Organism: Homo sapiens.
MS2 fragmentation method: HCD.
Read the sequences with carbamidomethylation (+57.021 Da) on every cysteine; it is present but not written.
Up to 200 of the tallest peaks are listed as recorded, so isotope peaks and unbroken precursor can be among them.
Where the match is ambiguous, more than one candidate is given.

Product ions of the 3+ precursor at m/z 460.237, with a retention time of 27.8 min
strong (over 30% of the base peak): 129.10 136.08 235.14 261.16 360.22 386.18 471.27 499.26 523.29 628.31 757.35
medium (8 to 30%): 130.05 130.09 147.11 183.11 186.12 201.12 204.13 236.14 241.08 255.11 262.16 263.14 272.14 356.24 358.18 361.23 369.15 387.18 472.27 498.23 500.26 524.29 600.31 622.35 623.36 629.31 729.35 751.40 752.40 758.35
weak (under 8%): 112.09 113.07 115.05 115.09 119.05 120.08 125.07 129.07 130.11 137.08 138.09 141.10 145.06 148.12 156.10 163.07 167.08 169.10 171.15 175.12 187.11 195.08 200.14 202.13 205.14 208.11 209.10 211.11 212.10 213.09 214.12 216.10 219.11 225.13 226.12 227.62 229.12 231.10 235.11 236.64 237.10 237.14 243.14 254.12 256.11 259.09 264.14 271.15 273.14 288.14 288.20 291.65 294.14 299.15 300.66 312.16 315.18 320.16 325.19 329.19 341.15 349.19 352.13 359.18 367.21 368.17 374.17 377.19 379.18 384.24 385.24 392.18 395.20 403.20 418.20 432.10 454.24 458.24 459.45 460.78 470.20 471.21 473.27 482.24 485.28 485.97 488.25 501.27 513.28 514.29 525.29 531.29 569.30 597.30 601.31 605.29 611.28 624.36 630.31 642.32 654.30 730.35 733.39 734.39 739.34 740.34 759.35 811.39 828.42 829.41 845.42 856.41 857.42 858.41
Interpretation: DRNIEEVYVGGK [99%]
Measured neutral mass: 1377.689 Da
Stretches of unproven order: D1-R2
Fragment ions:
immonium R-NH3	112.09
int. GG	115.05
y1-H2O	129.10
y1-NH3	130.09
y1-H2O M+1	130.11
immonium Y	136.08
immonium Y M+1	137.08
y1	147.11
y1 M+1	148.12
y2-H2O	186.12
y2-NH3	187.11
int. EV-CO	201.12
int. EV-CO M+1	202.13
y2	204.13
y2 M+1	205.14
int. EV-H2O	211.11
int. VGG	214.12
int. EV	229.12
int. EE-CO	231.10
int. VY-CO	235.14
int. EE-H2O	241.08
y3-H2O	243.14
b2-H2O	254.12
b2-NH3	255.11
b2-NH3 M+1	256.11
int. EE	259.09
y3	261.16
y3 M+1	262.16
int. VY	263.14
int. VY M+1	264.14
int. RN	271.15
b2	272.14
b2 M+1	273.14
int. YVG	320.16
a3	358.18
y4	360.22
y4 M+1	361.23
b3-H2O	368.17
b3-NH3	369.15
b6++	379.18
int. RNI	384.24
int. RNI M+1	385.24
b3	386.18
b3 M+1	387.18
int. EVY	392.18
a4	471.27
a4 M+1	472.27
b4-NH3	482.24
b4	499.26
b4 M+1	500.26
b4 M+2	501.27
int. RNIE	513.28
y5	523.29
y5 M+1	524.29
a5	600.31
a5 M+1	601.31
b5-NH3	611.28
y6	622.35
y6 M+1	623.36
y6 M+2	624.36
b5	628.31
b5 M+1	629.31
b5 M+2	630.31
a6	729.35
a6 M+1	730.35
y7-H2O	733.39
b6-H2O	739.34
y7	751.40
y7 M+1	752.40
b6	757.35
b6 M+1	758.35
b6 M+2	759.35
a7	828.42
b7	856.41
b7 M+1	857.42